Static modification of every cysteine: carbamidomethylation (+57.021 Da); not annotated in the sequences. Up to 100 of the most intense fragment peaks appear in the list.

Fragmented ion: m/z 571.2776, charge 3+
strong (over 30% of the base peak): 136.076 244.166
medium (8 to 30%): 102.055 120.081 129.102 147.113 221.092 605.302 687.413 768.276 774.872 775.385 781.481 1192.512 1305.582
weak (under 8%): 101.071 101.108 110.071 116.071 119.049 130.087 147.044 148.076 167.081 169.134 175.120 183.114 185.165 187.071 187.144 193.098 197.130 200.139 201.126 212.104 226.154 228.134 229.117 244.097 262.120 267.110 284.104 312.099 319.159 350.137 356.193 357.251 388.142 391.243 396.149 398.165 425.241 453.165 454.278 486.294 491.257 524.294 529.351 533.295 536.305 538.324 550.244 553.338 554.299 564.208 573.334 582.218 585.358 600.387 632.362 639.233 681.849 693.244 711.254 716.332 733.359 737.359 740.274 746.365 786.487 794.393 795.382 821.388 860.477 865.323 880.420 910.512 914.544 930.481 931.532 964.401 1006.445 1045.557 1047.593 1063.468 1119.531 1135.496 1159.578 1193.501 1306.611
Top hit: YGEGEEHEPVVEIPK [0.99]
Modifications: none
Monoisotopic mass: 1710.8101 Da
Precursor error: +0.5 ppm
Explained intensity: 53%
Bonds covered: 11 of 14
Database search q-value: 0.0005
Order not shown by the fragments: G4-E6, P9-V10
What each peak is:
101.108	imm. K
102.055	imm. E
110.071	imm. H
129.102	y1-H2O
130.087	y1-NH3
136.076	imm. Y
147.113	y1
169.134	int(PV-CO)
187.071	int(GE)
193.098	a2
197.130	int(PV)
201.126	int(VE-CO)
221.092	b2
226.154	y2-H2O
229.117	int(VE)
244.166	y2
267.110	int(EH)
350.137	b3
357.251	y3
391.243	y7++
396.149	int(EEH)
425.241	int(EPVV)
486.294	y4
524.294	y9++
538.324	int(PVVEI)
585.358	y5
681.849	y12++
737.359	y13-H2O++
746.365	y13++
774.872	y14++
781.481	y7
910.512	y8
1047.593	y9
1159.578	y10-NH3

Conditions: The sample material stems from Saccharomyces cerevisiae. Sample details: material: mitochondria. Protease: trypsin. The mass spectrometer was Orbitrap Exploris 480.